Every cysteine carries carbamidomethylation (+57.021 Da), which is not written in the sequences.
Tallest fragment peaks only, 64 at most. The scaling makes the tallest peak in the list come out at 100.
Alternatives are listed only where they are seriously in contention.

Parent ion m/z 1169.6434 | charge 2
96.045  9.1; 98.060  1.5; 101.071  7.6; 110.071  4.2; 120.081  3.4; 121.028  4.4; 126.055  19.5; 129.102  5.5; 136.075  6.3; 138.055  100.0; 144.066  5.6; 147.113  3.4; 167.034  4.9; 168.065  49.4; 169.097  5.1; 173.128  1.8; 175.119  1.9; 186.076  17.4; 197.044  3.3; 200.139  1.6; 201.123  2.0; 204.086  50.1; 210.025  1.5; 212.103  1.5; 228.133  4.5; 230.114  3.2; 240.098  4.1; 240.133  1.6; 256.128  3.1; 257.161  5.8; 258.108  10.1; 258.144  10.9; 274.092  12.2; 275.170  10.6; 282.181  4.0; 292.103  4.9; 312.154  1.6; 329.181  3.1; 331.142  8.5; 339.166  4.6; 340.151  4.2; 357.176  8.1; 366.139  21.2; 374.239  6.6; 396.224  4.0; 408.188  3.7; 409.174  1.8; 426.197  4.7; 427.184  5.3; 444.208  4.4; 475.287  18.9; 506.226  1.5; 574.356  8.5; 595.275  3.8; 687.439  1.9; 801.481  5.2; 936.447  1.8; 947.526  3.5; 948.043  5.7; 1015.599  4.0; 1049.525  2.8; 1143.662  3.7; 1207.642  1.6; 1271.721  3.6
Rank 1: QEVSPALNNLQQTLNIVTVQK with an M+1 precursor - fairly confident, 90%
Modified residues: none; Molecular formula: C101H173N29O34; Theoretical neutral mass: 2336.2700 Da; Species: Homo sapiens; Neutral mass: 2337.272 Da (M+1 peak)
Fragment assignments: 101.071 (a1); 129.102 (y1-H2O); 147.113 (y1); 230.114 (a2); 240.098 (b2-H2O); 256.128 (int SPA); 257.161 (y2-H2O); 258.108 (b2); 258.144 (y2-NH3); 275.170 (y2); 282.181 (int PAL); 329.181 (a3); 339.166 (b3-H2O); 340.151 (b3-NH3); 357.176 (b3); 374.239 (y3); 396.224 (int PALN); 426.197 (b4-H2O); 427.184 (b4-NH3); 444.208 (b4); 475.287 (y4); 574.356 (y5); 595.275 (b6-NH3); 687.439 (y6); 801.481 (y7); 936.447 (b9-NH3); 1049.525 (b10-NH3); 1143.662 (y10); 1271.721 (y11)

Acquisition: The origin of the sample is Homo sapiens. The peptides come from proteins digested with trypsin. Precursors were fragmented using HCD.